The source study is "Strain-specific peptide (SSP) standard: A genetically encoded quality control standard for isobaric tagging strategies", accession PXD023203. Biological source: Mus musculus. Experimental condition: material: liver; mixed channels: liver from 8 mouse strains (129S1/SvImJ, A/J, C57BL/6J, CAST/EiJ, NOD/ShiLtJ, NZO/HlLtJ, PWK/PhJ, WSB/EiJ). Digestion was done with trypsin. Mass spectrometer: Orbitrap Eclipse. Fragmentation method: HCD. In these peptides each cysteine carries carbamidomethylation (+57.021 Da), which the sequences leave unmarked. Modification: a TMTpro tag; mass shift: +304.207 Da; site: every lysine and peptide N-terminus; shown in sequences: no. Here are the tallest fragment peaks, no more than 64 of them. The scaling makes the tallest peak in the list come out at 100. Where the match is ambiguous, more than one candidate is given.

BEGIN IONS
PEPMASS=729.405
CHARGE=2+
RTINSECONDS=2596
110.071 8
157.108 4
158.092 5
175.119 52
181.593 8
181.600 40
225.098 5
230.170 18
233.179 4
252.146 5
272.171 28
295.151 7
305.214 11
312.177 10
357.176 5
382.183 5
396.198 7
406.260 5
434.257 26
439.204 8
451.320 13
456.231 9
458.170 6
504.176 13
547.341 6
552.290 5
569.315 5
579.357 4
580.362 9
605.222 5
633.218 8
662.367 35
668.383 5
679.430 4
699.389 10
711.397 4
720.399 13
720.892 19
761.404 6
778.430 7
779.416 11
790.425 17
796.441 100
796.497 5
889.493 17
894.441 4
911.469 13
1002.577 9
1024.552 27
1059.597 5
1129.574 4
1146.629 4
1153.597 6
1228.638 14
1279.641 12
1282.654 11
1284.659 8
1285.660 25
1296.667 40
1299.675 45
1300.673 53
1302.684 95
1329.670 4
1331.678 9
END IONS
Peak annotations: y1 at 175.119 | y2 at 312.177 | y4 at 456.231 | y5 at 569.315 | y6 at 668.383 | y7 at 796.441 | y8 at 911.469 | y9 at 1024.552 | b1 at 434.257 | b2 at 547.341 | b3 at 662.367 | b4 at 790.425 | b5 at 889.493 | b6 at 1002.577 | b7 at 1059.597 | b8 at 1146.629 | y1-H2O at 157.108 | y1-NH3 at 158.092 | y2-NH3 at 295.151 | y3-NH3 at 382.183 | y4-NH3 at 439.204 | y5-NH3 at 552.290 | y7-H2O at 778.430 | y7-NH3 at 779.416 | y8-NH3 at 894.441 | a1 at 406.260 | prec-H2O(2+) at 720.399 | prec-NH3(2+) at 720.892 | int SH at 225.098 | int IDQ at 357.176 | imm H at 110.071 | whole tag at 305.214
Best hit: EIDQVIGSHR
Conf.: confident, 99%
Chemical formula: C56[13C]7H105N17[15N]2O20
Residues the ladder does not order: none